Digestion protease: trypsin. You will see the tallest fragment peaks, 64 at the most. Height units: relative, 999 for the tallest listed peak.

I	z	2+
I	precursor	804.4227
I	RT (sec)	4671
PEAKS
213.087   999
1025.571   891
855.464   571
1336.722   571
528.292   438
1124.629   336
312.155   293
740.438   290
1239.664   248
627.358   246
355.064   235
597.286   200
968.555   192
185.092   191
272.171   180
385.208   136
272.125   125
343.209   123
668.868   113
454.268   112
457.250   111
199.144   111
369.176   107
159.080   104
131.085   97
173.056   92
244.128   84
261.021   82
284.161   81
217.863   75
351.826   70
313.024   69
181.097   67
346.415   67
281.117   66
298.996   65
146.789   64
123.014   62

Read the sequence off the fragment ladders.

From precursor m/z 804.4227 and charge 2+, the neutral mass comes to 1606.831 Da.

The y ladder begins at 19.018 (water plus a proton) and is read from the C-terminus:
y2 272.171: +253.153 = possibly P + R
y3 343.209: +71.038 = A
y4 457.250: +114.041 = N
y5 528.292: +71.042 = A
y6 627.358: +99.066 = V
y7 740.438: +113.080 = L/I
y8 855.464: +115.026 = tentatively D
y9 968.555: +113.091 = L/I
y10 1025.571: +57.016 = G
y11 1124.629: +99.058 = V
y12 1239.664: +115.035 = D
y13 1336.722: +97.058 = P
Gap from the last y ion to MH+: 271.12 = possibly D + R

b-ion series, N-terminus onward, starting at 1.007 (a proton):
b2 173.056: +172.049 = possibly D + G
b3 272.125: +99.069 = V
b4 369.176: +97.051 = P

Result: [gap 172.049]VPDVGL[gap 115.026]LVANA[gap 253.153], incomplete where a mass is shown. I and L are not distinguished.

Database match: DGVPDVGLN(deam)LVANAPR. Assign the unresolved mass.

172.049 Da is DG, whose residues add up to 172.048.
115.026 Da is N(deam), whose residues add up to 115.027.
253.153 Da is PR, whose residues add up to 253.154.
The whole peptide comes to 1606.831 Da, against 1606.831 measured.

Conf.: 99%
Assignments: 173.056 = b2; 185.092 = PD-CO internal; 213.087 = PD internal; 244.128 = a3; 272.125 = b3; 272.171 = y2; 312.155 = VPD internal; 343.209 = y3; 369.176 = b4; 385.208 = DVGL internal; 457.250 = y4; 528.292 = y5; 597.286 = PDVGLN(deam) internal; 627.358 = y6; 668.868 = y13^2; 740.438 = y7; 855.464 = y8; 968.555 = y9; 1025.571 = y10; 1124.629 = y11; 1239.664 = y12; 1336.722 = y13